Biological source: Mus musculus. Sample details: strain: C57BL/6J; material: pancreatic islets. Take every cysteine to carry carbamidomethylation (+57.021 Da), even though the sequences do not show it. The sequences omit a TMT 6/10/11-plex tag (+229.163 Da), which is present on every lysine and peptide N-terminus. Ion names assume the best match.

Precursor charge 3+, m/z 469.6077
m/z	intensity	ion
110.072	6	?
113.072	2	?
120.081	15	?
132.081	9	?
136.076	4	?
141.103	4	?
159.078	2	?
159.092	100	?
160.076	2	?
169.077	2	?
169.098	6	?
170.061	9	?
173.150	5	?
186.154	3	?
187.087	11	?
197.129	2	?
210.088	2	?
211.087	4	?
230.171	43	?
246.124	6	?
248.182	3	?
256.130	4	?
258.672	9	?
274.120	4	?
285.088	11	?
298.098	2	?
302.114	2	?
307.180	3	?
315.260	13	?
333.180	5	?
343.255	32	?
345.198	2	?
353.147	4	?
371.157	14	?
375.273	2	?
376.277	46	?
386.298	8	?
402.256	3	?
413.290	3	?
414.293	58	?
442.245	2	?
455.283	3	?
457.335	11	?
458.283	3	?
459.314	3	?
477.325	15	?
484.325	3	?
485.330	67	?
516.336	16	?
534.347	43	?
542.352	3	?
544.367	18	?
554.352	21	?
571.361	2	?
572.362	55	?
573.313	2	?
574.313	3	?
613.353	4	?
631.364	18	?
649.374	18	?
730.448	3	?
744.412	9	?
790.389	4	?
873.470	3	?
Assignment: no reliable match
Measured neutral mass: 1405.801 Da